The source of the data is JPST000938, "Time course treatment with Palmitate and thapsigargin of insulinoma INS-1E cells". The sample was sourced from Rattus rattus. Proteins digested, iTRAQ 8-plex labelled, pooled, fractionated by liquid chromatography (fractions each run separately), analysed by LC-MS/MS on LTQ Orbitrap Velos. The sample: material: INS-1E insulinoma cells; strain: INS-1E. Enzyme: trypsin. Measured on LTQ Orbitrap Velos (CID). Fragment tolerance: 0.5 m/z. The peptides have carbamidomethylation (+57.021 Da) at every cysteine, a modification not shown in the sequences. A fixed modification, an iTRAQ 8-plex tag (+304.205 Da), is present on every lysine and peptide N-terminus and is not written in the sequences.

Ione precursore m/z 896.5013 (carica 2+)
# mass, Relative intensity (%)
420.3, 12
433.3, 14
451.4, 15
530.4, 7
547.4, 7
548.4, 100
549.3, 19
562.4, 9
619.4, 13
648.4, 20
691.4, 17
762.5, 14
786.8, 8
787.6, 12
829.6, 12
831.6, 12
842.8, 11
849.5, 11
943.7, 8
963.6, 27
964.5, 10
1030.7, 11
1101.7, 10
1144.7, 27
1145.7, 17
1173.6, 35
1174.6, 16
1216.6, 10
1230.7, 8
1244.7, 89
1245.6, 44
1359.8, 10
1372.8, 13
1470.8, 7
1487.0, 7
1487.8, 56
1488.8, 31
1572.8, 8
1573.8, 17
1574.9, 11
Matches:
1. QEEASGGPLAPK (0.99)
Modified residues: only the fixed ones
Mass error: -6.0 ppm
Intensity explained: 65%
Measured neutral mass: 1790.988 Da
Peak annotations: 433.3: b1; 451.4: y1; 530.4: y2-H2O; 548.4: y2; 549.3: y2 M+1; 562.4: b2; 619.4: y3; 691.4: b3; 762.5: b4; 829.6: y5; 831.6: b5-H2O; 849.5: b5; 943.7: y7; 963.6: b7; 964.5: b7 M+1; 1030.7: y8; 1101.7: y9; 1173.6: b9; 1174.6: b9 M+1; 1230.7: y10; 1244.7: b10; 1245.6: b10 M+1; 1359.8: y11